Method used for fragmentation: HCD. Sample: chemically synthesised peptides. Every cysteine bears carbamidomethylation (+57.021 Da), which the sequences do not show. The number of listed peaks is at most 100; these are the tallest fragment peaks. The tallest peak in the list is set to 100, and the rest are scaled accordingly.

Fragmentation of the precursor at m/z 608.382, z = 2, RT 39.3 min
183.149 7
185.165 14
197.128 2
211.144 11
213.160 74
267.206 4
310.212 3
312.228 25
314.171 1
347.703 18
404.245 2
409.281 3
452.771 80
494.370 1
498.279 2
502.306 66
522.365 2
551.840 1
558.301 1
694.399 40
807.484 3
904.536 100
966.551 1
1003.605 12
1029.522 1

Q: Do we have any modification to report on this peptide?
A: Negative.

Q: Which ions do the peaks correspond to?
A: {"y8": 904.536, "y8²⁺": 452.771, "b2": 213.160, "y9²⁺": 502.306, "y6": 694.399, "b3": 312.228, "y6²⁺": 347.703, "a2": 185.165, "y9": 1003.605, "internal PI": 211.144, "internal PI-CO": 183.149, "internal VPI": 310.212, "y7": 807.484, "b4": 409.281, "b5": 522.365, "internal VP": 197.128, "y7²⁺": 404.245, "y4": 498.279, "y10²⁺": 551.840, "a5": 494.370}

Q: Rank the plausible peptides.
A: IVVPIPVHVSR
Estimated confidence: 0.99

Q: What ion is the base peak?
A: The signal at m/z 904.536 is annotated y8: the last 8 residues (PIPVHVSR), charge 1+.

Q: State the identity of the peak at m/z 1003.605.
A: Peak at m/z 1003.605, assigned y9: the last 9 residues (VPIPVHVSR), charge 1+.

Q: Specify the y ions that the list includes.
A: y4, y6, y7, y8, y9 and y10.

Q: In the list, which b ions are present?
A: b2, b3, b4 and b5.